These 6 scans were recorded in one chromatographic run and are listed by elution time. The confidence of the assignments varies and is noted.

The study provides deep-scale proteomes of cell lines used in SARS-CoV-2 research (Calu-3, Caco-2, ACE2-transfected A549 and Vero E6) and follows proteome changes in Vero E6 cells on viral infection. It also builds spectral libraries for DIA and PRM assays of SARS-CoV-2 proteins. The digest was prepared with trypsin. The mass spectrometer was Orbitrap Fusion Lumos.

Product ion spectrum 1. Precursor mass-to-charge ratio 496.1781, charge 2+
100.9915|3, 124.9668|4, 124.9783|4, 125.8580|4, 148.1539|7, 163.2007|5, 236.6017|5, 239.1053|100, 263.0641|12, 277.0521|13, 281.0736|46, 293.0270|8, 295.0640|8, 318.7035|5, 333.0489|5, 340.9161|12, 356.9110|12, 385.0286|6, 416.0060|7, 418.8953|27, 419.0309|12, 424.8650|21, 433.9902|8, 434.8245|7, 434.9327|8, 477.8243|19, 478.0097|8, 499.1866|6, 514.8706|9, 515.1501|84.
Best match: no reliable match
Measured neutral mass: 990.342 Da

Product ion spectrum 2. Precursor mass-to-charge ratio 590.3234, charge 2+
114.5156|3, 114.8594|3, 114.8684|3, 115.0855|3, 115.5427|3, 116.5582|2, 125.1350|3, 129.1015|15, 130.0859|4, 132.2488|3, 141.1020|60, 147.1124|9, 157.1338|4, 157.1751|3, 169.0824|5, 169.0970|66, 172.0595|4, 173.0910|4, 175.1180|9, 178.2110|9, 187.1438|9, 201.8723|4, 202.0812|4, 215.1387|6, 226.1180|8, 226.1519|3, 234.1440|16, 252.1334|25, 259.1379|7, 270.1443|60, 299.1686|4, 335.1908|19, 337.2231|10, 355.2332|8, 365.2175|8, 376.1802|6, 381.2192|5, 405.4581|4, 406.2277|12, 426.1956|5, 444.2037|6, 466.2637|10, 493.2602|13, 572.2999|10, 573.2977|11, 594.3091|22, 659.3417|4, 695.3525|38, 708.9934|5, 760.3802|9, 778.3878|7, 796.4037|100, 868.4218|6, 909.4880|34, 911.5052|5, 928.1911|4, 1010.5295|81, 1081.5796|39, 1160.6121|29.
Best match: unassigned
Measured neutral mass: 1178.632 Da

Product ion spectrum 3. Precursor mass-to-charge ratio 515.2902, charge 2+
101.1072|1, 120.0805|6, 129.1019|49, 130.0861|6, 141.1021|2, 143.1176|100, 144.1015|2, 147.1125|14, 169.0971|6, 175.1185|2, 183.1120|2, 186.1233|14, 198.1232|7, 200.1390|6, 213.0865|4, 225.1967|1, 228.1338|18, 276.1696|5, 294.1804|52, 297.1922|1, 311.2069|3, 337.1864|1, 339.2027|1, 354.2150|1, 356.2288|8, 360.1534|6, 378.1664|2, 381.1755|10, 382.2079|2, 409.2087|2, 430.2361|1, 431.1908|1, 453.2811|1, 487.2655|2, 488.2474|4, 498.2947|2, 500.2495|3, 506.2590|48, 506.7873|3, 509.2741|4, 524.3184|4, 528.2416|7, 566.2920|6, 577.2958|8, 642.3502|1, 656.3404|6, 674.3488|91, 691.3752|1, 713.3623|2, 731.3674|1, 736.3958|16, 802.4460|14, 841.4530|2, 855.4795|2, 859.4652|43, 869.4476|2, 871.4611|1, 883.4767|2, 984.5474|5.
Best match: not identified
Measured neutral mass: 1028.566 Da

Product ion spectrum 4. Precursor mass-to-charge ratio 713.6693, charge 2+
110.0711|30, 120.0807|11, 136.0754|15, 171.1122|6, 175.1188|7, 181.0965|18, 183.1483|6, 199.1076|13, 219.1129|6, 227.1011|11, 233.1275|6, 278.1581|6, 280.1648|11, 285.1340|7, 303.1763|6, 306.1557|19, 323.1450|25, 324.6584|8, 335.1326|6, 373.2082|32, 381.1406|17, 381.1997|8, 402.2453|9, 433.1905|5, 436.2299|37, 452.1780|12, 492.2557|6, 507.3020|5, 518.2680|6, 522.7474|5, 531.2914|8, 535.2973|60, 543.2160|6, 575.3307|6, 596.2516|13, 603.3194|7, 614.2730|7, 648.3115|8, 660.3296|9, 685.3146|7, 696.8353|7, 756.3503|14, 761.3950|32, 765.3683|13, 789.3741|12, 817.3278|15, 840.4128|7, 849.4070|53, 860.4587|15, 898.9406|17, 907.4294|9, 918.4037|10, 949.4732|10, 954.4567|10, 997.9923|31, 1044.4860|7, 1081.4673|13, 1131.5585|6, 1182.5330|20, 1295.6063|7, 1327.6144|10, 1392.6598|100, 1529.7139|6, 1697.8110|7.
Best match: no peptide assigned
Measured neutral mass: 1425.324 Da

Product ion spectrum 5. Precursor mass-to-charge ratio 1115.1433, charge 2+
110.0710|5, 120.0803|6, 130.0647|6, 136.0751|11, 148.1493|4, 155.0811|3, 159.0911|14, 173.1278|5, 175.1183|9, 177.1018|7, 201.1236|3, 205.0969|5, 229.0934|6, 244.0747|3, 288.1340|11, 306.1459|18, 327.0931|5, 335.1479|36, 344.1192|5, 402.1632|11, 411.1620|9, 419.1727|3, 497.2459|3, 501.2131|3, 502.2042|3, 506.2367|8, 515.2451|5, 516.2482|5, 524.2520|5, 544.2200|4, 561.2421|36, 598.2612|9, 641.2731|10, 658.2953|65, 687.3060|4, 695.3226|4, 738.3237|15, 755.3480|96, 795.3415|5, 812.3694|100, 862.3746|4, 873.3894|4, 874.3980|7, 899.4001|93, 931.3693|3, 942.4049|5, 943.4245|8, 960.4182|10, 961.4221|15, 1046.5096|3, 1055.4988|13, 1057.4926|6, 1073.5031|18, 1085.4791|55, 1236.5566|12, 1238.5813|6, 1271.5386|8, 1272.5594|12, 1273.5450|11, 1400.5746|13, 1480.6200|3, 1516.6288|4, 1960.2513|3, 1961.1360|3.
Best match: unassigned
Measured neutral mass: 2228.272 Da

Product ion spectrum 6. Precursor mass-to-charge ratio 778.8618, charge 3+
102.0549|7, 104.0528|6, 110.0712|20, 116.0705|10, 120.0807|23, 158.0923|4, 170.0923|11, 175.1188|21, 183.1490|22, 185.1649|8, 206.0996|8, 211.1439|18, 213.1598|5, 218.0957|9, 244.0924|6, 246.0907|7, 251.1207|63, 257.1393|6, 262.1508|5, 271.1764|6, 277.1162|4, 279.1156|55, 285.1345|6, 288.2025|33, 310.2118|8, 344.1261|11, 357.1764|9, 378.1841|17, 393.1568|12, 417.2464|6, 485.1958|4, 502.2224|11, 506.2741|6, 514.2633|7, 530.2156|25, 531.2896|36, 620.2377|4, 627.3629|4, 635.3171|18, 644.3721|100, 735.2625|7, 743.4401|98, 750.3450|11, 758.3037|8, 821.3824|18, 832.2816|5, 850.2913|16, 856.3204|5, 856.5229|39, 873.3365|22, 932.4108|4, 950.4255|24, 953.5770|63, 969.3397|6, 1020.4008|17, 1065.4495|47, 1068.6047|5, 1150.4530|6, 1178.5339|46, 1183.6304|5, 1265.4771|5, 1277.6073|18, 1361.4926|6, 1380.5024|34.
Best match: none found
Measured neutral mass: 2333.564 Da